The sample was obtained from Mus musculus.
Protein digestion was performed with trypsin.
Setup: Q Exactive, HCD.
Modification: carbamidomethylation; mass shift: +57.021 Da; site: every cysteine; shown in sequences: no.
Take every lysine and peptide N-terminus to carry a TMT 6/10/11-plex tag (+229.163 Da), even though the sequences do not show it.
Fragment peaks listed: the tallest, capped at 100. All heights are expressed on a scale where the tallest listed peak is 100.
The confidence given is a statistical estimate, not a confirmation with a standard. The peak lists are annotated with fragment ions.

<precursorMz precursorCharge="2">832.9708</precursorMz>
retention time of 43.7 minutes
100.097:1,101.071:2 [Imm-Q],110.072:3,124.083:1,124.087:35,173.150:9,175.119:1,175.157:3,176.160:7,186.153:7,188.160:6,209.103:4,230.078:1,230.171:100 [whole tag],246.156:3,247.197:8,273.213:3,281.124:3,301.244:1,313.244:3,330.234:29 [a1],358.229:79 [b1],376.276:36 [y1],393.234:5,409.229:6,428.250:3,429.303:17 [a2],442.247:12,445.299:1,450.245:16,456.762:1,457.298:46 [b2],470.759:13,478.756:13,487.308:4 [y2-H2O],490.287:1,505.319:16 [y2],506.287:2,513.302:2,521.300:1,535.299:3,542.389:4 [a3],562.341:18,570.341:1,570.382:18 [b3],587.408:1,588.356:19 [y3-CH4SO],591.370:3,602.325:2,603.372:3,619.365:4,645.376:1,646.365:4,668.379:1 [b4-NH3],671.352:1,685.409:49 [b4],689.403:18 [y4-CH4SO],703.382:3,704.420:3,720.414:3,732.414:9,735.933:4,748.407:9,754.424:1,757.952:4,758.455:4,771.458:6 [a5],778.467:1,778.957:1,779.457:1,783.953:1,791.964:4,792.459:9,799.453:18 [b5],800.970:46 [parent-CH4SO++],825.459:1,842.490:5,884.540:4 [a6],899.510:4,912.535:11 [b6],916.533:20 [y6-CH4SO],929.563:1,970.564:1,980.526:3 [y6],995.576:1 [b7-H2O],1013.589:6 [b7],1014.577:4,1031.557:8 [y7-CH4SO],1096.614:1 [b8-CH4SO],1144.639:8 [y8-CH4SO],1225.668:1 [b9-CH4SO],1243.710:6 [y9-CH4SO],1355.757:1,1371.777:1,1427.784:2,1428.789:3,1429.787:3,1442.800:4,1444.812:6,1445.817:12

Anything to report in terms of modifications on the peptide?
Yes. On the peptide: oxidation on M8.

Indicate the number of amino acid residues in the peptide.
Number of residues: 10.

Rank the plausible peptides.
QVLDNLTM[Oxidation]EK
Chance of being right: 0.99
Lower-ranked matches: -

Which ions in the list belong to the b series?
b1, b2, b3, b4, b5, b6 and b7.